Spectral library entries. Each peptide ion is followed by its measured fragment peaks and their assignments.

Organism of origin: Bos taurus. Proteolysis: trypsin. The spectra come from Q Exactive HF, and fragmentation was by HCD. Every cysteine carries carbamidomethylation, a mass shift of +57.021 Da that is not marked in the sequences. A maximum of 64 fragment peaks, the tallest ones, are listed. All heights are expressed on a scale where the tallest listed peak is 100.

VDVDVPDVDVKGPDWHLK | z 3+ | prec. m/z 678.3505
110.071	26	H immonium
120.079	13	?
129.102	15	y1-H2O
132.076	8	?
136.076	22	?
147.111	12	y1
158.091	14	?
159.091	19	W immonium
169.096	15	?
173.128	15	?
175.119	59	?
187.108	44	a2
201.124	24	?
213.086	17	?
213.161	9	?
215.102	49	b2
227.499	13	?
228.135	9	?
231.098	12	?
242.151	8	?
266.150	9	?
284.162	18	?
312.154	8	DVP internal
314.169	8	b3
330.130	18	DVD internal
427.182	29	DVPD internal
429.195	19	b4
498.258	9	?
526.250	11	PDVDV internal
569.797	9	?
583.329	14	y4
598.366	72	?
609.797	8	?
614.281	13	?
646.786	11	?
660.344	56	?
661.330	71	?
669.404	63	?
670.393	13	?
699.410	20	?
707.828	11	?
708.334	37	?
740.441	100	?
753.390	40	y13++
763.348	14	?
763.841	18	?
852.436	35	y7
871.405	26	?
923.441	8	?
926.518	82	?
942.467	11	?
979.446	10	?
980.523	11	y8
982.507	9	?
999.472	21	?
1000.498	8	?
1055.558	23	?
1056.483	36	?
1079.588	8	y9
1115.493	8	?
1156.614	18	?
1243.638	19	?
1244.612	12	?
1505.774	16	y13
ID confidence: very high

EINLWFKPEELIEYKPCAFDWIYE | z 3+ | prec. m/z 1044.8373
120.081	5	F immonium
129.102	12	?
130.065	16	?
136.076	83	Y immonium
148.061	17	y1
159.092	91	W immonium
200.140	5	IN-CO internal
215.139	12	a2
228.134	5	IN internal
243.134	7	b2
249.160	11	IY-CO internal
258.091	10	PC internal
272.176	5	?
276.086	6	?
276.170	5	FK internal
277.154	8	IY internal
294.146	7	?
302.114	7	DW internal
311.124	100	y2
329.128	13	PCA internal
339.166	15	b3-H2O
356.146	5	PEE internal
357.177	26	b3
414.214	6	NLW internal
442.266	7	a4
452.251	8	b4-H2O
469.229	6	PEEL internal
470.261	26	b4
476.195	10	PCAF internal
591.221	31	PCAFD internal
628.346	7	a5
638.328	7	b5-H2O
639.321	5	b5-NH3
656.337	17	b5
710.410	5	?
711.357	5	PEELIE internal
719.306	6	?
749.302	6	?
777.298	12	PCAFDW internal
803.407	14	b6
839.449	5	?
874.420	6	?
890.386	7	?
905.394	12	?
1002.507	9	?
1011.425	7	?
1018.480	7	?
1068.469	5	?
1157.614	5	b9
1197.511	5	?
1262.125	24	b20++
1262.627	41	b20++ isotope
1286.647	9	b10
1316.710	5	?
1333.663	5	?
1341.672	5	?
1355.668	6	?
1399.720	10	b11
1512.801	8	b12
1592.730	8	?
1641.860	9	b13
1804.921	11	b14
1821.944	6	?
1933.005	7	b15
ID confidence: very high

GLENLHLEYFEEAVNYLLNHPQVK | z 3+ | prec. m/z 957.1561
110.071	25	H immonium
120.081	51	F immonium
136.076	34	Y immonium
143.118	23	a2
147.113	20	y1
171.113	24	b2
175.119	19	?
183.149	19	?
199.180	16	LL-CO internal
211.143	18	?
214.117	14	VN internal
226.119	25	PQ internal
227.175	12	LL internal
228.134	16	NL internal
246.181	12	y2
256.128	13	?
259.093	23	EE internal
272.173	17	?
277.120	15	FE internal
278.115	12	NY internal
325.188	16	PQV internal
327.166	28	?
398.202	25	?
471.292	100	y4
497.274	15	?
570.286	13	?
590.341	15	?
608.351	27	y5
613.341	16	y10++
627.384	14	?
664.339	26	b6
673.323	21	b11++
722.394	40	y6
737.843	29	b12++
755.366	14	?
773.356	15	b13++
777.431	24	b7
778.421	13	?
835.479	64	y7
906.468	46	b8
940.507	15	?
942.486	19	?
948.569	59	y8
961.447	12	b16++
996.479	13	?
1047.512	14	?
1069.532	54	b9
1111.623	44	y9
1160.665	12	?
1172.587	14	?
1199.574	12	b10-NH3
1208.641	20	y10-NH3
1216.601	47	b10
1225.669	78	y10
1236.634	20	?
1307.719	12	y11-NH3
1324.726	23	y11
1345.644	36	b11
1416.697	16	?
1417.683	12	?
1428.682	15	?
1474.689	32	b12
1524.808	13	y13
1545.724	44	b13
ID confidence: very high